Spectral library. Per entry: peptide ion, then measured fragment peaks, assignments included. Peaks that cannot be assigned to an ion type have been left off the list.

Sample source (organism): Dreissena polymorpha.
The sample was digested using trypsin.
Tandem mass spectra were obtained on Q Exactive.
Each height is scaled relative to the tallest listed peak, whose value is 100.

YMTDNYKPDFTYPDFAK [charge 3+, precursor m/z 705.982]
picco 147.113 int. 21 y1
picco 200.139 int. 7 y2-H2O
picco 201.124 int. 7 y2-NH3
picco 218.150 int. 16 y2
picco 267.116 int. 100 a2
picco 295.109 int. 16 b2
picco 331.125 int. 35 int(TDN)
picco 360.155 int. 31 int(PDF)
picco 365.219 int. 32 y3
picco 431.192 int. 11 int(PDFA)
picco 461.202 int. 6 int(PDFT)
picco 494.191 int. 12 int(TDNY)
picco 577.298 int. 98 y5
picco 624.270 int. 9 int(PDFTY)
picco 740.364 int. 20 y6
picco 841.413 int. 20 y7
picco 911.427 int. 7 y15^2+
picco 988.473 int. 15 y8
picco 1103.525 int. 9 y9
picco 1182.548 int. 8 y10-H2O
picco 1200.555 int. 81 y10
Confidence in the match: very strong, 99%

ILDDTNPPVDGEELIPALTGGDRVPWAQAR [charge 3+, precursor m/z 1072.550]
picco 227.176 int. 7 b2
picco 294.181 int. 5 int(PPV)
picco 314.097 int. 6 int(DDT-H2O)
picco 332.110 int. 7 int(DDT)
picco 342.205 int. 7 b3
picco 344.146 int. 6 int(LDD)
picco 409.210 int. 15 int(PPVD)
picco 445.193 int. 5 int(LDDT)
picco 457.228 int. 6 b4
picco 492.278 int. 5 y8^2+
picco 540.266 int. 5 b5-H2O
picco 558.277 int. 7 b5
picco 654.312 int. 5 b6-H2O
picco 655.302 int. 5 b6-NH3
picco 672.320 int. 9 b6
picco 728.389 int. 7 y6
picco 797.927 int. 39 y15^2+
picco 854.472 int. 8 y16^2+
picco 911.015 int. 9 y17^2+
picco 975.536 int. 11 y18^2+
picco 983.556 int. 11 y8
picco 1040.059 int. 6 y19^2+
picco 1068.565 int. 66 y20^2+
picco 1120.530 int. 4 b11-NH3
picco 1126.080 int. 29 y21^2+
picco 1175.607 int. 10 y22^2+
picco 1224.145 int. 44 y23^2+
picco 1263.662 int. 15 y24-H2O^2+
picco 1272.661 int. 100 y24^2+
picco 1329.690 int. 13 y25^2+
picco 1380.227 int. 4 y26^2+
picco 1577.819 int. 14 y15-NH3
Confidence in the match: very strong, 99%

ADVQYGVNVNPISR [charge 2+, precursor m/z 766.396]
picco 136.075 int. 32 imm Y
picco 158.092 int. 12 y1-NH3
picco 175.119 int. 48 y1
picco 187.072 int. 15 b2
picco 258.144 int. 7 a3
picco 286.139 int. 20 b3
picco 343.160 int. 7 int(DVQ)
picco 472.289 int. 29 y4
picco 586.329 int. 28 y5
picco 685.405 int. 7 y6
picco 799.443 int. 57 y7
picco 898.507 int. 21 y8
picco 955.531 int. 100 y9
picco 1043.489 int. 13 b10-NH3
picco 1118.595 int. 67 y10
picco 1246.653 int. 13 y11
Confidence in the match: very strong, 99%

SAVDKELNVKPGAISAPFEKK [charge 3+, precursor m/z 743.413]
picco 159.077 int. 30 b2
picco 226.119 int. 44 int(PGA)
picco 240.135 int. 29 b3-H2O
picco 258.146 int. 20 b3
picco 275.207 int. 22 y2
picco 339.205 int. 9 int(PGAI)
picco 374.171 int. 10 int(PFE)
picco 487.264 int. 11 y9-NH3^2+
picco 502.267 int. 22 int(PFEK)
picco 572.823 int. 19 y11^2+
picco 630.313 int. 10 b6
picco 648.378 int. 40 y5
picco 737.404 int. 9 precursor-H2O^3+
picco 737.738 int. 29 precursor-NH3^3+
picco 806.446 int. 33 y7
picco 857.433 int. 11 b8
picco 956.507 int. 31 b9
picco 1047.584 int. 26 y10
picco 1144.635 int. 100 y11
Confidence in the match: very strong, 99%

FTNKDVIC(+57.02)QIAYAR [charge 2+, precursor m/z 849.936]
picco 120.081 int. 24 imm F
picco 136.075 int. 6 imm Y
picco 175.119 int. 20 y1
picco 216.098 int. 2 int(TN)
picco 221.128 int. 17 a2
picco 231.113 int. 10 b2-H2O
picco 243.146 int. 23 int(NK)
picco 246.156 int. 9 y2
picco 249.123 int. 12 b2
picco 344.193 int. 7 int(TNK)
picco 345.154 int. 6 b3-H2O
picco 358.170 int. 7 int(NKD)
picco 363.166 int. 5 b3
picco 402.180 int. 3 int(IC(+57.02)Q)
picco 409.220 int. 13 y3
picco 459.220 int. 6 int(TNKD)
picco 480.255 int. 23 y4
picco 491.258 int. 6 b4
picco 588.277 int. 10 b5-H2O
picco 589.267 int. 9 b5-NH3
picco 593.341 int. 11 y5
picco 606.289 int. 19 b5
picco 668.856 int. 9 y11^2+
picco 669.355 int. 10 y11^2+ M+1
picco 677.362 int. 2 a6
picco 687.343 int. 2 b6-H2O
picco 688.332 int. 2 b6-NH3
picco 705.359 int. 14 b6
picco 721.399 int. 17 y6
picco 725.879 int. 3 y12^2+
picco 776.398 int. 3 y13^2+
picco 840.937 int. 4 precursor-H2O^2+
picco 841.429 int. 8 precursor-NH3^2+
picco 864.401 int. 2 y7-NH3
picco 881.431 int. 76 y7
picco 994.516 int. 82 y8
picco 1093.583 int. 68 y9
picco 1191.580 int. 5 y10-NH3
picco 1208.611 int. 100 y10
picco 1336.702 int. 18 y11
picco 1450.758 int. 14 y12
Confidence in the match: very strong, 99%

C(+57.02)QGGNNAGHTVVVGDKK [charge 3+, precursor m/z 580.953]
picco 129.102 int. 100 y1-H2O
picco 130.086 int. 13 y1-NH3
picco 133.043 int. 24 a1
picco 147.113 int. 12 y1
picco 275.207 int. 31 y2
picco 447.256 int. 8 y4
picco 546.323 int. 8 y5
picco 645.396 int. 9 y6
picco 726.884 int. 9 y15^2+
picco 845.503 int. 9 y8
picco 982.556 int. 7 y9
picco 1039.585 int. 8 y10
Confidence in the match: very strong, 99%